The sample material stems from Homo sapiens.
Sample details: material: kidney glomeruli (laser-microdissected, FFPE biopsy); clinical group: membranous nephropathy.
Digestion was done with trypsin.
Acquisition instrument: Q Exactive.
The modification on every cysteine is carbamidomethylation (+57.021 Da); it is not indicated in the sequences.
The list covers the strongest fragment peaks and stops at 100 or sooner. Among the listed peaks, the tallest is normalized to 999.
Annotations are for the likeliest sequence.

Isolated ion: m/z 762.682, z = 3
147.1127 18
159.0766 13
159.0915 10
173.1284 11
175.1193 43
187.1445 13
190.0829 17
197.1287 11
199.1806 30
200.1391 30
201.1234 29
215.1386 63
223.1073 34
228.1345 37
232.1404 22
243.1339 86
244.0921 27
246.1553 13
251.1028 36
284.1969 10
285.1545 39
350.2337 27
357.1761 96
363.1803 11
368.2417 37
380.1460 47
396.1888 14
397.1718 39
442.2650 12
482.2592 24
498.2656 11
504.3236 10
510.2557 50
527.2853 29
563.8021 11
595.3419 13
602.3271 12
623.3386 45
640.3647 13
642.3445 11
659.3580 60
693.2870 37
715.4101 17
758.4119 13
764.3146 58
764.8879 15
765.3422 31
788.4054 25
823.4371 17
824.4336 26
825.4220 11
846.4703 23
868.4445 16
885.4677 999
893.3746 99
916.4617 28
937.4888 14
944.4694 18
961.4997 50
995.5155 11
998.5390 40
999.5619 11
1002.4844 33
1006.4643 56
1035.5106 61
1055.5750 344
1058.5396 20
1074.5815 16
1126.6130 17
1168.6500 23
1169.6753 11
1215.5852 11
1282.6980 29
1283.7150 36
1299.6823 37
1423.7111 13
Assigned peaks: 175.1193 y1 +R | 232.1404 y2 +G | 363.1803 y3 +M | 693.2870 y6 +SQD | 893.3746 y8 +EA | 1006.4643 y9 +L | 498.2656 b5 | 824.4336 b9-H2O | 825.4220 b9-NH3
Peptide: LGQAQGSLSFCMLEASQDMGR 0.90
Modified residues: only the fixed ones
Formula: C93H152N28O33S3
Bonds covered: 7 of 20
From protein: Endoglin (ENG, P17813)
Location: 172-192
Species: Homo sapiens
Order not fixed by the main ion series: L1-Q5, G6-M12, E14-A15, S16-D18